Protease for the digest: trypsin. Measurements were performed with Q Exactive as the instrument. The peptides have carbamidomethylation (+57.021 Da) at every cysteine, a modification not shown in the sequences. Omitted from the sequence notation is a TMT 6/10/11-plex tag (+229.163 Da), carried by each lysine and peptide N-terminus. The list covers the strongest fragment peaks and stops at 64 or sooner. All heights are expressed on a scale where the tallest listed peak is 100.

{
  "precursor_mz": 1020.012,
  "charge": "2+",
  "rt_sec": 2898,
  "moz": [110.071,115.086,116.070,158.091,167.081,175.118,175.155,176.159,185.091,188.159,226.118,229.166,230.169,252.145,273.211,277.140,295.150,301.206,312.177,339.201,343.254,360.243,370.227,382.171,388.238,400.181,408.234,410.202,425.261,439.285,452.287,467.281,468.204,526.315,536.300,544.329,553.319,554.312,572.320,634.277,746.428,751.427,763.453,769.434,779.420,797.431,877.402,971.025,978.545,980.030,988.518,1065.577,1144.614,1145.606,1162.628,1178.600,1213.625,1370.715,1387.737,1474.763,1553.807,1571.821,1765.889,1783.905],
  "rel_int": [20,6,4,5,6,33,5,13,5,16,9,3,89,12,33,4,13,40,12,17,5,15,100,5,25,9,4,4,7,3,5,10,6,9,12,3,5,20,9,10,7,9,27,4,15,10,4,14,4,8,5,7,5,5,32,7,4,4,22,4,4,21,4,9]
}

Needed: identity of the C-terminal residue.
R, that is, arginine.

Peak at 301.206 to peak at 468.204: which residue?
The spacing comes out at 166.998. That corresponds to serine (S) with phosphorylation, residue mass 166.998.

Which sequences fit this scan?
AS[Phospho]PSPQPSSQPLQIHR
Assignment confidence: 90%

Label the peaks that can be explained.
175.118 (y1) | 312.177 (y2) | 425.261 (y3) | 553.319 (y4) | 763.453 (y6) | 978.545 (y8) | 1065.577 (y9) | 1162.628 (y10) | 1387.737 (y12) | 1474.763 (y13) | 1571.821 (y14) | 301.206 (b1) | 468.204 (b2) | 877.402 (b6) | 158.091 (y1-NH3) | 295.150 (y2-NH3) | 408.234 (y3-NH3) | 746.428 (y6-NH3) | 1144.614 (y10-H2O) | 1145.606 (y10-NH3) | 1370.715 (y12-NH3) | 1553.807 (y14-H2O) | 370.227 (b2-H3PO4) | 467.281 (b3-H3PO4) | 554.312 (b4-H3PO4) | 634.277 (b4-H2O) | 779.420 (b6-H3PO4) | 1178.600 (b10-H3PO4) | 273.211 (a1) | 971.025 (precursor-H3PO4++) | 167.081 (int. PS-H2O) | 185.091 (int. PS) | 226.118 (int. PQ) | 339.201 (int. QPL) | 400.181 (int. QPSS) | 410.202 (int. PSPQ) | 452.287 (int. PLQI) | 110.071 (H immonium) | 230.169 (whole tag)

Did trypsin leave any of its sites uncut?
No missed cleavages.